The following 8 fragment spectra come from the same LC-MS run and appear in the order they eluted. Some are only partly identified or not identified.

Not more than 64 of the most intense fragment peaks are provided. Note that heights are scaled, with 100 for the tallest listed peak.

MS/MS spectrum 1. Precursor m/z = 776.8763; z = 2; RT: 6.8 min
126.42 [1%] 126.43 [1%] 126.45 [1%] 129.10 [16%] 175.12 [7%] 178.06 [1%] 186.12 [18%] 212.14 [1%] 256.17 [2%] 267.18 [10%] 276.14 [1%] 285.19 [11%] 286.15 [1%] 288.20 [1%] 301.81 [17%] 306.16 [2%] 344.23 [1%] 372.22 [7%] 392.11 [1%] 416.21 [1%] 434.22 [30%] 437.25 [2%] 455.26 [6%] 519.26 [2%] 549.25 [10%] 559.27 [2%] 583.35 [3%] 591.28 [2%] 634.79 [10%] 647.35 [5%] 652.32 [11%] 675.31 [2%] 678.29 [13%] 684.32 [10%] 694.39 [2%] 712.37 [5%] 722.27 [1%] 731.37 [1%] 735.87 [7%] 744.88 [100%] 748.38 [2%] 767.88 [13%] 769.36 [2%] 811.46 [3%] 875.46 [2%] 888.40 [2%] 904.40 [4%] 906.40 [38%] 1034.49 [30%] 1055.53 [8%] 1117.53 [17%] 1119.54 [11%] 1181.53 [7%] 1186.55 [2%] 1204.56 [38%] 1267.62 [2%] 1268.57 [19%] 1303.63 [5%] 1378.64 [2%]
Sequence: GKVSM[Oxidation]KEVEDQMR
ID confidence: 0.99
Precursor error: -0.3 ppm
Residues whose order the peaks leave open: G1-K2, E7-V8
Labelled peaks:
126.42 [1%](?) 126.43 [1%](?) 126.45 [1%](?) 129.10 [16%](?) 175.12 [7%](y1) 178.06 [1%](?) 186.12 [18%](b2) 212.14 [1%](?) 256.17 [2%](?) 267.18 [10%](b3-H2O) 276.14 [1%](internal M[Oxidation]K) 285.19 [11%](b3) 286.15 [1%](?) 288.20 [1%](?) 301.81 [17%](?) 306.16 [2%](y2) 344.23 [1%](a4) 372.22 [7%](b4) 392.11 [1%](?) 416.21 [1%](?) 434.22 [30%](y3) 437.25 [2%](?) 455.26 [6%](b5-CH4SO) 519.26 [2%](b5) 549.25 [10%](y4) 559.27 [2%](?) 583.35 [3%](b6-CH4SO) 591.28 [2%](?) 634.79 [10%](y10++) 647.35 [5%](b6) 652.32 [11%](y11-CH4SO++) 675.31 [2%](y11-H2O++) 678.29 [13%](y5) 684.32 [10%](y11++) 694.39 [2%](?) 712.37 [5%](?) 722.27 [1%](?) 731.37 [1%](?) 735.87 [7%](?) 744.88 [100%](p-CH4SO++) 748.38 [2%](?) 767.88 [13%](p-H2O++) 769.36 [2%](?) 811.46 [3%](?) 875.46 [2%](b8) 888.40 [2%](y7-H2O) 904.40 [4%](?) 906.40 [38%](y7) 1034.49 [30%](y8) 1055.53 [8%](b10-CH4SO) 1117.53 [17%](y9-CH4SO) 1119.54 [11%](b10) 1181.53 [7%](y9) 1186.55 [2%](?) 1204.56 [38%](y10-CH4SO) 1267.62 [2%](?) 1268.57 [19%](y10) 1303.63 [5%](y11-CH4SO) 1378.64 [2%](b12)

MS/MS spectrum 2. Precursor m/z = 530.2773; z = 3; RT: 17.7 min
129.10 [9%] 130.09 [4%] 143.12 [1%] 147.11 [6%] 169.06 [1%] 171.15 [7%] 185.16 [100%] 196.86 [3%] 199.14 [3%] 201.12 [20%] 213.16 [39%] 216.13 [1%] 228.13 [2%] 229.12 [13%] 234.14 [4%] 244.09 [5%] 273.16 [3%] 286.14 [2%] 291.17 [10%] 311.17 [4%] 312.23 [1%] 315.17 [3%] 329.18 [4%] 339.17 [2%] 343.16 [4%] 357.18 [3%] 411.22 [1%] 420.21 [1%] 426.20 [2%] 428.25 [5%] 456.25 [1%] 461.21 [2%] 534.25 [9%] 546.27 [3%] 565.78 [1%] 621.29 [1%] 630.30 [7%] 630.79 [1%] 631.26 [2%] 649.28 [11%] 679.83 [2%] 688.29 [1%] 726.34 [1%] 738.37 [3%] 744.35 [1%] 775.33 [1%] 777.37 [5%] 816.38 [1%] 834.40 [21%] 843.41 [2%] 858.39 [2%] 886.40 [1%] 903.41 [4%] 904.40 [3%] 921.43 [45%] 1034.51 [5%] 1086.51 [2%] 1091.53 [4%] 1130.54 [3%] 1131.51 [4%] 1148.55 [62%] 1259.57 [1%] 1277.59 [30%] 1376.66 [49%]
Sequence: LVVEGGLSGKDNEGSK
ID confidence: 0.99
Precursor error: -0.2 ppm
Protein: Complex 1 LYR protein domain-containing protein (SMACR_05450, A0A8S8ZMB1)
Residues whose order the peaks leave open: none
Labelled peaks:
129.10 [9%](y1-H2O) 130.09 [4%](y1-NH3) 143.12 [1%](?) 147.11 [6%](y1) 169.06 [1%](?) 171.15 [7%](internal VV-CO) 185.16 [100%](a2) 196.86 [3%](?) 199.14 [3%](internal VV) 201.12 [20%](internal LS) 213.16 [39%](b2) 216.13 [1%](y2-H2O) 228.13 [2%](internal GGL) 229.12 [13%](internal VE) 234.14 [4%](y2) 244.09 [5%](internal NE) 273.16 [3%](y3-H2O) 286.14 [2%](internal VEG) 291.17 [10%](y3) 311.17 [4%](?) 312.23 [1%](b3) 315.17 [3%](internal GGLS) 329.18 [4%](?) 339.17 [2%](?) 343.16 [4%](internal VEGG) 357.18 [3%](internal EGGL) 411.22 [1%](?) 420.21 [1%](y4) 426.20 [2%](?) 428.25 [5%](?) 456.25 [1%](?) 461.21 [2%](y9++) 534.25 [9%](y5) 546.27 [3%](y11++) 565.78 [1%](y12-H2O++) 621.29 [1%](?) 630.30 [7%](y13-H2O++) 630.79 [1%](y13-NH3++) 631.26 [2%](y6-H2O) 649.28 [11%](y6) 679.83 [2%](y14-H2O++) 688.29 [1%](?) 726.34 [1%](?) 738.37 [3%](y15++) 744.35 [1%](?) 775.33 [1%](?) 777.37 [5%](y7) 816.38 [1%](y8-H2O) 834.40 [21%](y8) 843.41 [2%](?) 858.39 [2%](?) 886.40 [1%](?) 903.41 [4%](y9-H2O) 904.40 [3%](y9-NH3) 921.43 [45%](y9) 1034.51 [5%](y10) 1086.51 [2%](?) 1091.53 [4%](y11) 1130.54 [3%](y12-H2O) 1131.51 [4%](y12-NH3) 1148.55 [62%](y12) 1259.57 [1%](y13-H2O) 1277.59 [30%](y13) 1376.66 [49%](y14)

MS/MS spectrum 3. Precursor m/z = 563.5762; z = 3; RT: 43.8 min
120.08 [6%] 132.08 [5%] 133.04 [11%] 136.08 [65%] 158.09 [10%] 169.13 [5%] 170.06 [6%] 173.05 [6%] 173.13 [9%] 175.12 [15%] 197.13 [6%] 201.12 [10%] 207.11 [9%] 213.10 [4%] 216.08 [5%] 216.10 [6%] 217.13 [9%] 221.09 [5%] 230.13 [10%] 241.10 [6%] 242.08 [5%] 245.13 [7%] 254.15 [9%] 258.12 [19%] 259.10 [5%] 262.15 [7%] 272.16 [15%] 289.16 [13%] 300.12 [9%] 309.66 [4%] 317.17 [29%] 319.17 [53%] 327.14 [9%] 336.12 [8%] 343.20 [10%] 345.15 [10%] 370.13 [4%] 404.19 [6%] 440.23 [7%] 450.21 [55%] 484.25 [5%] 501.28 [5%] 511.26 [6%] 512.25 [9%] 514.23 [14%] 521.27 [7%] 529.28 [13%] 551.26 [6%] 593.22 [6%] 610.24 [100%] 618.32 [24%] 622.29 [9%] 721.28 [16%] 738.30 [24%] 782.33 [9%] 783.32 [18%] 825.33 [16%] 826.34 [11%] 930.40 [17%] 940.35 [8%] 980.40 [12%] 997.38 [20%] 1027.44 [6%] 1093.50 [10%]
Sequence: WASLAYGDSQC[Carbamidomethyl]MGSR
ID confidence: 0.99
Precursor error: -0.9 ppm
Protein: AMP-dependent synthetase/ligase domain-containing protein (SMACR_01764, A0A8S9A0U6)
Residues whose order the peaks leave open: W1-A2, L4-A5
Labelled peaks:
120.08 [6%](?) 132.08 [5%](?) 133.04 [11%](imm C(cam)) 136.08 [65%](imm Y) 158.09 [10%](y1-NH3) 169.13 [5%](?) 170.06 [6%](?) 173.05 [6%](internal GD) 173.13 [9%](internal SL-CO) 175.12 [15%](y1) 197.13 [6%](?) 201.12 [10%](internal SL) 207.11 [9%](?) 213.10 [4%](?) 216.08 [5%](?) 216.10 [6%](internal SQ) 217.13 [9%](?) 221.09 [5%](internal YG) 230.13 [10%](a2) 241.10 [6%](?) 242.08 [5%](?) 245.13 [7%](y2-NH3) 254.15 [9%](internal ASL-H2O) 258.12 [19%](b2) 259.10 [5%](?) 262.15 [7%](y2) 272.16 [15%](internal ASL) 289.16 [13%](?) 300.12 [9%](?) 309.66 [4%](?) 317.17 [29%](?) 319.17 [53%](y3) 327.14 [9%](b3-H2O) 336.12 [8%](internal YGD) 343.20 [10%](internal ASLA) 345.15 [10%](b3) 370.13 [4%](?) 404.19 [6%](?) 440.23 [7%](b4-H2O) 450.21 [55%](y4) 484.25 [5%](?) 501.28 [5%](a5) 511.26 [6%](b5-H2O) 512.25 [9%](?) 514.23 [14%](?) 521.27 [7%](?) 529.28 [13%](b5) 551.26 [6%](?) 593.22 [6%](y5-NH3) 610.24 [100%](y5) 618.32 [24%](?) 622.29 [9%](?) 721.28 [16%](y6-NH3) 738.30 [24%](y6) 782.33 [9%](?) 783.32 [18%](?) 825.33 [16%](y7) 826.34 [11%](?) 930.40 [17%](?) 940.35 [8%](y8) 980.40 [12%](?) 997.38 [20%](y9) 1027.44 [6%](?) 1093.50 [10%](?)

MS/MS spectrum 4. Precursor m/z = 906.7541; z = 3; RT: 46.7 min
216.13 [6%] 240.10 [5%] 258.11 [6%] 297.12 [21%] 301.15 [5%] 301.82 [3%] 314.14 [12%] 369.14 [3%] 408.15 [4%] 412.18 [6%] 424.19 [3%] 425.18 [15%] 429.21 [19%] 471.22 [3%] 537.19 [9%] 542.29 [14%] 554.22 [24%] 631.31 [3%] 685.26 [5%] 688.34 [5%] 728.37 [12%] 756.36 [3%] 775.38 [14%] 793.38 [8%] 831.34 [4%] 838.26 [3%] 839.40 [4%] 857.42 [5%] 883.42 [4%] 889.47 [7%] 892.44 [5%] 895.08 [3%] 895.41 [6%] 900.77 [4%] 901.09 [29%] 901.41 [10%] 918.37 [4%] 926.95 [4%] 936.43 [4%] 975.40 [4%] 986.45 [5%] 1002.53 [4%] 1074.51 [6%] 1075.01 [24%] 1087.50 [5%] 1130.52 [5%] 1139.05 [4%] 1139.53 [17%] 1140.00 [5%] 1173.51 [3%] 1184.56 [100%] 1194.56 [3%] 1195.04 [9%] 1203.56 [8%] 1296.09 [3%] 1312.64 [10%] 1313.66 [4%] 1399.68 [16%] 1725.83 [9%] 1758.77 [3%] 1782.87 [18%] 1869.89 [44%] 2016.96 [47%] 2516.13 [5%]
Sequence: [Gln->pyro-Glu]-QGQQEMFSGPTQSKPTEEWIQNGK
ID confidence: 0.60
Labelled peaks:
216.13 [6%](internal SK) 240.10 [5%](internal QE-H2O) 258.11 [6%](internal QE) 297.12 [21%](b3) 301.15 [5%](y3-NH3) 301.82 [3%](?) 314.14 [12%](internal GQQ) 369.14 [3%](?) 408.15 [4%](b4-NH3) 412.18 [6%](?) 424.19 [3%](?) 425.18 [15%](b4) 429.21 [19%](y4-NH3) 471.22 [3%](?) 537.19 [9%](b5-NH3) 542.29 [14%](y5-NH3) 554.22 [24%](b5) 631.31 [3%](?) 685.26 [5%](b6) 688.34 [5%](?) 728.37 [12%](y6-NH3) 756.36 [3%](internal PTEEWI) 775.38 [14%](?) 793.38 [8%](?) 831.34 [4%](?) 838.26 [3%](?) 839.40 [4%](?) 857.42 [5%](y7-NH3) 883.42 [4%](?) 889.47 [7%](?) 892.44 [5%](?) 895.08 [3%](?) 895.41 [6%](?) 900.77 [4%](?) 901.09 [29%](p-NH3+++) 901.41 [10%](?) 918.37 [4%](?) 926.95 [4%](?) 936.43 [4%](?) 975.40 [4%](?) 986.45 [5%](y8-NH3) 1002.53 [4%](?) 1074.51 [6%](y19-NH3++) 1075.01 [24%](?) 1087.50 [5%](y9-NH3) 1130.52 [5%](?) 1139.05 [4%](?) 1139.53 [17%](?) 1140.00 [5%](?) 1173.51 [3%](?) 1184.56 [100%](y10-NH3) 1194.56 [3%](?) 1195.04 [9%](?) 1203.56 [8%](?) 1296.09 [3%](?) 1312.64 [10%](y11-NH3) 1313.66 [4%](?) 1399.68 [16%](y12-NH3) 1725.83 [9%](y15-NH3) 1758.77 [3%](?) 1782.87 [18%](y16-NH3) 1869.89 [44%](y17-NH3) 2016.96 [47%](y18-NH3) 2516.13 [5%](?)

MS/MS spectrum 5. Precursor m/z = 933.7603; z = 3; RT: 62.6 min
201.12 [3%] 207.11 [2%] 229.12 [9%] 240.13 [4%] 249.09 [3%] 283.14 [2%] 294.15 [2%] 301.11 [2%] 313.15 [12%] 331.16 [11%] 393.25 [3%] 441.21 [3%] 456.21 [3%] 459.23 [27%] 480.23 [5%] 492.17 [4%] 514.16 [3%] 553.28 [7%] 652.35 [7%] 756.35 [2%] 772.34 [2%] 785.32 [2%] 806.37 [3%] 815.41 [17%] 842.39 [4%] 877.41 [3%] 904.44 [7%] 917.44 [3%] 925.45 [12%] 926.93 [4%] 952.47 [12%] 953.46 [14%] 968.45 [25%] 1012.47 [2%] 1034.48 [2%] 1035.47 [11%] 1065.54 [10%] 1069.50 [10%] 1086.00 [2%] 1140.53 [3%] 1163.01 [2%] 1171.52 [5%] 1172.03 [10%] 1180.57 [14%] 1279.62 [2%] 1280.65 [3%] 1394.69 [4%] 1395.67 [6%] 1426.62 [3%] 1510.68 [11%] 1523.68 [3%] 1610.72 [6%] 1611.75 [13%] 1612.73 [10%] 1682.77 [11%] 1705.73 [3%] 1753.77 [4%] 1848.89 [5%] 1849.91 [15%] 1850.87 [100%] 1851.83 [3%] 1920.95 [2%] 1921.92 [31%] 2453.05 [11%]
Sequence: SAATQGDTM[Oxidation]APAATDDVDLHYVC[Carbamidomethyl]FVK
ID confidence: 0.99
Precursor error: +2.3 ppm
Protein: Ubiquitin carboxyl-terminal hydrolase (SMACR_00977, A0A8S8ZP99)
Residues whose order the peaks leave open: S1-T4, G6-T8, P11-A13, T14-D15, D16-V17, F24-K26
Labelled peaks:
201.12 [3%](?) 207.11 [2%](?) 229.12 [9%](?) 240.13 [4%](internal APA) 249.09 [3%](?) 283.14 [2%](?) 294.15 [2%](?) 301.11 [2%](internal QGD) 313.15 [12%](b4-H2O) 331.16 [11%](b4) 393.25 [3%](y3) 441.21 [3%](b5-H2O) 456.21 [3%](internal PAATD) 459.23 [27%](b5) 480.23 [5%](?) 492.17 [4%](?) 514.16 [3%](?) 553.28 [7%](y4) 652.35 [7%](y5) 756.35 [2%](?) 772.34 [2%](?) 785.32 [2%](?) 806.37 [3%](?) 815.41 [17%](y6) 842.39 [4%](?) 877.41 [3%](?) 904.44 [7%](?) 917.44 [3%](?) 925.45 [12%](y16++) 926.93 [4%](?) 952.47 [12%](y7) 953.46 [14%](?) 968.45 [25%](?) 1012.47 [2%](?) 1034.48 [2%](y18++) 1035.47 [11%](?) 1065.54 [10%](y8) 1069.50 [10%](?) 1086.00 [2%](?) 1140.53 [3%](?) 1163.01 [2%](?) 1171.52 [5%](b13-H2O) 1172.03 [10%](?) 1180.57 [14%](y9) 1279.62 [2%](?) 1280.65 [3%](?) 1394.69 [4%](y11) 1395.67 [6%](?) 1426.62 [3%](?) 1510.68 [11%](?) 1523.68 [3%](?) 1610.72 [6%](y13) 1611.75 [13%](?) 1612.73 [10%](?) 1682.77 [11%](?) 1705.73 [3%](?) 1753.77 [4%](?) 1848.89 [5%](?) 1849.91 [15%](y16) 1850.87 [100%](?) 1851.83 [3%](?) 1920.95 [2%](y17) 1921.92 [31%](?) 2453.05 [11%](?)

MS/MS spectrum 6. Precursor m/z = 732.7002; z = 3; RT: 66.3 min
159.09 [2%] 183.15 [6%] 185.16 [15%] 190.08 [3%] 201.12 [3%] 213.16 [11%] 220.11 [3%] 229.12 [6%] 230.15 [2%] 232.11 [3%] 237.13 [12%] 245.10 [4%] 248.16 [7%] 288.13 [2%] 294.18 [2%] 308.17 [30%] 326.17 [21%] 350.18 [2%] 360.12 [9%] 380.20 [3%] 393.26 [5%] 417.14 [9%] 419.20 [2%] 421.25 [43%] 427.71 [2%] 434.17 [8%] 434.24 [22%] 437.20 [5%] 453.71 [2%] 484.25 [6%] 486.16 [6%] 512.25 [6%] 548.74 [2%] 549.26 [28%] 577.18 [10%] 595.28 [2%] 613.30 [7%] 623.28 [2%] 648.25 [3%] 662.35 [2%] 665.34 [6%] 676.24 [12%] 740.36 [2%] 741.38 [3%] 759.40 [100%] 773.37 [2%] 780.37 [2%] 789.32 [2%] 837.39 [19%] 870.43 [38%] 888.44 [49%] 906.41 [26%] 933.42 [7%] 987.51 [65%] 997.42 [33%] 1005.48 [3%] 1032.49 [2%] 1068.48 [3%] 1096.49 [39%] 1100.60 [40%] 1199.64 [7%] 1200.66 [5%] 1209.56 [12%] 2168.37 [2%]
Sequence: VHAIPM[Oxidation]DGC[Carbamidomethyl]VLVEPIDWTK
ID confidence: 0.99
Precursor error: +1.5 ppm
Protein: Uncharacterized protein (SMACR_01474, A0A8S8ZUC3)
Residues whose order the peaks leave open: V1-H2, P5-M6, T18-K19
Labelled peaks:
159.09 [2%](imm W) 183.15 [6%](?) 185.16 [15%](internal VL-CO) 190.08 [3%](?) 201.12 [3%](internal VE-CO) 213.16 [11%](internal VL) 220.11 [3%](?) 229.12 [6%](internal VE) 230.15 [2%](y2-H2O) 232.11 [3%](?) 237.13 [12%](b2) 245.10 [4%](internal PM[Oxidation]) 248.16 [7%](y2) 288.13 [2%](internal WT) 294.18 [2%](?) 308.17 [30%](b3) 326.17 [21%](internal VEP) 350.18 [2%](?) 360.12 [9%](internal PM[Oxidation]D) 380.20 [3%](y6++) 393.26 [5%](a4) 417.14 [9%](internal PM[Oxidation]DG) 419.20 [2%](b8++) 421.25 [43%](b4) 427.71 [2%](?) 434.17 [8%](?) 434.24 [22%](y3) 437.20 [5%](?) 453.71 [2%](?) 484.25 [6%](?) 486.16 [6%](?) 512.25 [6%](internal PIDW) 548.74 [2%](b10++) 549.26 [28%](y4) 577.18 [10%](internal PM[Oxidation]DGC[Carbamidomethyl]) 595.28 [2%](?) 613.30 [7%](internal PIDWT) 623.28 [2%](?) 648.25 [3%](?) 662.35 [2%](y5) 665.34 [6%](b6) 676.24 [12%](internal PM[Oxidation]DGC[Carbamidomethyl]V) 740.36 [2%](?) 741.38 [3%](?) 759.40 [100%](y6) 773.37 [2%](?) 780.37 [2%](b7) 789.32 [2%](?) 837.39 [19%](b8) 870.43 [38%](y7-H2O) 888.44 [49%](y7) 906.41 [26%](?) 933.42 [7%](b9-CH4SO) 987.51 [65%](y8) 997.42 [33%](b9) 1005.48 [3%](?) 1032.49 [2%](b10-CH4SO) 1068.48 [3%](?) 1096.49 [39%](b10) 1100.60 [40%](y9) 1199.64 [7%](?) 1200.66 [5%](?) 1209.56 [12%](b11) 2168.37 [2%](?)

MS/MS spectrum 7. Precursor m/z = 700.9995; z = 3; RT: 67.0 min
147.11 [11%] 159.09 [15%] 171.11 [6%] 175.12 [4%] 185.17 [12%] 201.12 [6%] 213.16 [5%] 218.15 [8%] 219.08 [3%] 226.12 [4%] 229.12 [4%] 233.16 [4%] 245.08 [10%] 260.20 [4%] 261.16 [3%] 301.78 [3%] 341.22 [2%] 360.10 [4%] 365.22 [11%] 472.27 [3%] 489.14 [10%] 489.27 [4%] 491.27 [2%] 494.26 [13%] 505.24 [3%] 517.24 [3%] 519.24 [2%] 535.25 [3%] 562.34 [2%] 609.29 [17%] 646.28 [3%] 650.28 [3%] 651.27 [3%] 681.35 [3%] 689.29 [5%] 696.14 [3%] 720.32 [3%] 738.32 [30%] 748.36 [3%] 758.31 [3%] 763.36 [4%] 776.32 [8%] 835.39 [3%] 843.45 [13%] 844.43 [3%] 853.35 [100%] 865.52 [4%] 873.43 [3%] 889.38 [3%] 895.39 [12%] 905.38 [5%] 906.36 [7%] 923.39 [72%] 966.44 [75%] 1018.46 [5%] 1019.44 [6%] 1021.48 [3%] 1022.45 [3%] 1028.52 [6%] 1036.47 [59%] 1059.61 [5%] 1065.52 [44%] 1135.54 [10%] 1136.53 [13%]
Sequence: WSDKGDSFIVLDEDEFAK
ID confidence: 0.99
Precursor error: +3.8 ppm
Protein: HSF-type DNA-binding domain-containing protein (SMACR_06240, A0A8S8ZTQ3)
Residues whose order the peaks leave open: W1-K4, G5-D6, A17-K18
Labelled peaks:
147.11 [11%](?) 159.09 [15%](imm W) 171.11 [6%](?) 175.12 [4%](?) 185.17 [12%](internal IV-CO) 201.12 [6%](y2-NH3) 213.16 [5%](internal IV) 218.15 [8%](y2) 219.08 [3%](?) 226.12 [4%](?) 229.12 [4%](internal LD) 233.16 [4%](internal FI-CO) 245.08 [10%](internal DE) 260.20 [4%](?) 261.16 [3%](internal FI) 301.78 [3%](?) 341.22 [2%](?) 360.10 [4%](internal DED) 365.22 [11%](y3) 472.27 [3%](?) 489.14 [10%](internal DEDE) 489.27 [4%](?) 491.27 [2%](?) 494.26 [13%](y4) 505.24 [3%](?) 517.24 [3%](b4) 519.24 [2%](?) 535.25 [3%](?) 562.34 [2%](?) 609.29 [17%](y5) 646.28 [3%](?) 650.28 [3%](?) 651.27 [3%](?) 681.35 [3%](?) 689.29 [5%](b6) 696.14 [3%](?) 720.32 [3%](y6-H2O) 738.32 [30%](y6) 748.36 [3%](?) 758.31 [3%](b7-H2O) 763.36 [4%](?) 776.32 [8%](b7) 835.39 [3%](?) 843.45 [13%](?) 844.43 [3%](?) 853.35 [100%](y7) 865.52 [4%](?) 873.43 [3%](?) 889.38 [3%](?) 895.39 [12%](a8) 905.38 [5%](b8-H2O) 906.36 [7%](b8-NH3) 923.39 [72%](b8) 966.44 [75%](y8) 1018.46 [5%](b9-H2O) 1019.44 [6%](b9-NH3) 1021.48 [3%](?) 1022.45 [3%](?) 1028.52 [6%](?) 1036.47 [59%](b9) 1059.61 [5%](?) 1065.52 [44%](y9) 1135.54 [10%](b10) 1136.53 [13%](?)

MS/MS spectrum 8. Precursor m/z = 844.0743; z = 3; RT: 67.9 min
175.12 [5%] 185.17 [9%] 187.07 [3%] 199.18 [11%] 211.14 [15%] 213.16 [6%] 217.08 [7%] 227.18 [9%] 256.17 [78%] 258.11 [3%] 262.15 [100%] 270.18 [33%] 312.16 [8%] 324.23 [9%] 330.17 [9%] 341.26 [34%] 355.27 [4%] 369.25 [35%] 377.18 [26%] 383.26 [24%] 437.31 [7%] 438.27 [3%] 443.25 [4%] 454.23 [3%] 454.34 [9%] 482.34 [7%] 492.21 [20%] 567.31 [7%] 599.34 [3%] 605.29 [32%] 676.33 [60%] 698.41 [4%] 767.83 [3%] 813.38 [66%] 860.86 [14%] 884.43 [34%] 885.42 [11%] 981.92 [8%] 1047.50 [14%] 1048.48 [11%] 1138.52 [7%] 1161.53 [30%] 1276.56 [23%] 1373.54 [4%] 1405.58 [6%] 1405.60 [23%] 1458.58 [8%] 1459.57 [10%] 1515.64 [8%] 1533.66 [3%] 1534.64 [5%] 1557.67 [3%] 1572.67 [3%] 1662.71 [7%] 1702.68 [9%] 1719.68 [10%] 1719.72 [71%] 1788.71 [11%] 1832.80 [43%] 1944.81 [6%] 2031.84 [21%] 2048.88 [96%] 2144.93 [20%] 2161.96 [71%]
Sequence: VGVILSELGEQEDNYAHALDDSR
ID confidence: 0.99
Precursor error: +1.1 ppm
Protein: Sphingolipid long chain base-responsive protein LSP1 (SMACR_05820, A0A8S8ZLU1)
Residues whose order the peaks leave open: V1-V3, S6-E7, N14-Y15, S22-R23
Labelled peaks:
175.12 [5%](?) 185.17 [9%](internal VI-CO) 187.07 [3%](internal GE) 199.18 [11%](internal IL-CO) 211.14 [15%](?) 213.16 [6%](internal VI) 217.08 [7%](internal SE) 227.18 [9%](internal IL) 256.17 [78%](b3) 258.11 [3%](internal EQ) 262.15 [100%](y2) 270.18 [33%](internal GVI) 312.16 [8%](internal LSE-H2O) 324.23 [9%](?) 330.17 [9%](internal LSE) 341.26 [34%](a4) 355.27 [4%](?) 369.25 [35%](b4) 377.18 [26%](y3) 383.26 [24%](internal GVIL) 437.31 [7%](?) 438.27 [3%](?) 443.25 [4%](internal ILSE) 454.23 [3%](?) 454.34 [9%](a5) 482.34 [7%](b5) 492.21 [20%](y4) 567.31 [7%](?) 599.34 [3%](?) 605.29 [32%](y5) 676.33 [60%](y6) 698.41 [4%](b7) 767.83 [3%](?) 813.38 [66%](y7) 860.86 [14%](?) 884.43 [34%](y8) 885.42 [11%](?) 981.92 [8%](?) 1047.50 [14%](?) 1048.48 [11%](?) 1138.52 [7%](?) 1161.53 [30%](y10) 1276.56 [23%](y11) 1373.54 [4%](?) 1405.58 [6%](?) 1405.60 [23%](y12) 1458.58 [8%](?) 1459.57 [10%](?) 1515.64 [8%](y13-H2O) 1533.66 [3%](y13) 1534.64 [5%](?) 1557.67 [3%](?) 1572.67 [3%](?) 1662.71 [7%](y14) 1702.68 [9%](y15-NH3) 1719.68 [10%](?) 1719.72 [71%](y15) 1788.71 [11%](?) 1832.80 [43%](y16) 1944.81 [6%](y17-NH3) 2031.84 [21%](y18-NH3) 2048.88 [96%](y18) 2144.93 [20%](y19-NH3) 2161.96 [71%](y19)

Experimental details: The sample originates from Sordaria macrospora. Sample conditions: strain: R19027 (wild type); genotype: wild type; genome: PRJNA391581; material: mycelium; time: 7 days; medium: BMM liquid medium; method: trypsin digestion, pH 8. Proteins were subjected to digestion with trypsin.